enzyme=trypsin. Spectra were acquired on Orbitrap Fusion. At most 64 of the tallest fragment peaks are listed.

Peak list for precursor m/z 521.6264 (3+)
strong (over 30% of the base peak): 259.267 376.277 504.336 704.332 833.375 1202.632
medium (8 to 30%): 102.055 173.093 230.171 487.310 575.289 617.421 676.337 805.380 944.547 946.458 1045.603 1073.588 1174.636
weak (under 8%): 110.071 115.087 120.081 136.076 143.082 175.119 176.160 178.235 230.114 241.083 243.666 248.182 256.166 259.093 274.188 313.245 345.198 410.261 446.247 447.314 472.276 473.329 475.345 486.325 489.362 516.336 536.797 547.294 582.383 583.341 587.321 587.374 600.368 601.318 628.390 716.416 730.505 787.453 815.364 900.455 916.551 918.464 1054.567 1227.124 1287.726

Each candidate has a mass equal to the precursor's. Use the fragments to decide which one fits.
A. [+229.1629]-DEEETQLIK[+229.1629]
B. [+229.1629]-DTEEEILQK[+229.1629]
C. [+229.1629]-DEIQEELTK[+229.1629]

The answer is B.

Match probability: 0.99
Ions assigned: 833.375 -> b5 | 376.277 -> y1 | 504.336 -> y2 | 704.332 -> b4 | 805.380 -> a5 | 617.421 -> y3 | 487.310 -> y2-17 | 575.289 -> b3 | 230.171 -> intact tag | 946.458 -> b6 | 676.337 -> a4 | 102.055 -> imm. E | 918.464 -> a6 | 446.247 -> b2 | 345.198 -> b1 | 547.294 -> a3 | 486.325 -> y2-18 | 241.083 -> internal EE-18 | 815.364 -> b5-18 | 730.505 -> y4 | 259.093 -> internal EE